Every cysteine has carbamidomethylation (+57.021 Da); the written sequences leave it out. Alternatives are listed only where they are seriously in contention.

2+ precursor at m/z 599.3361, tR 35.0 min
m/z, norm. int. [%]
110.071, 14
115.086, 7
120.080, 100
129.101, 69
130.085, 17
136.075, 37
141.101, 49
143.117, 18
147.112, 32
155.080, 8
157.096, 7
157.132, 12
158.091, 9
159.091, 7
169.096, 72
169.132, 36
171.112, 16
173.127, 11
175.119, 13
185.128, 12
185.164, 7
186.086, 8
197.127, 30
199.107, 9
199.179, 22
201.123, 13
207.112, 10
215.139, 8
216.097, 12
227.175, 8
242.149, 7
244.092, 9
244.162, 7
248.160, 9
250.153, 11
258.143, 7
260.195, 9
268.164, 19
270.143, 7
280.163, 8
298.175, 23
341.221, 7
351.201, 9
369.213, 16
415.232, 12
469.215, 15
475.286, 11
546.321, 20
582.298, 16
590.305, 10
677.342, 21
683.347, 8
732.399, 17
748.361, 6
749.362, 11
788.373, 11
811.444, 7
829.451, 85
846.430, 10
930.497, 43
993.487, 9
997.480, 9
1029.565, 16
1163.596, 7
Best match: APVTPWGQLTK
Certainty: very strong
Competing matches: -
PTMs: none | Chemical formula: C56H88N14O15 | Calculated mass: 1196.6554 Da | Precursor error: +1.9 ppm | Observed mass: 1196.658 Da | Residues whose order the peaks leave open: A1-P2, G7-L9
Interpreted peaks: {"147.112": "y1", "248.160": "y2", "546.321": "y5", "732.399": "y6", "829.451": "y7", "415.232": "y7^2+", "930.497": "y8", "1029.565": "y9", "169.096": "b2", "268.164": "b3", "369.213": "b4", "129.101": "y1-18", "130.085": "y1-17", "811.444": "y7-18", "250.153": "b3-18", "351.201": "b4-18", "141.101": "a2", "280.163": "internal PVT-18", "298.175": "internal PVT", "469.215": "internal PWGQ", "582.298": "internal PWGQL", "683.347": "internal PWGQLT", "159.091": "imm. W"}

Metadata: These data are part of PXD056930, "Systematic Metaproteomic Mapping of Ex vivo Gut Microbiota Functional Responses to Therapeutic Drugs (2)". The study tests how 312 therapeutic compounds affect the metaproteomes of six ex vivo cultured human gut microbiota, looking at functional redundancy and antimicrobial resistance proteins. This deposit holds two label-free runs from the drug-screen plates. Sample conditions: organism: human gut metagenome; material: feces (ex vivo cultured gut microbiota). Protease used: trypsin. Acquired on Orbitrap Exploris 480 with HCD.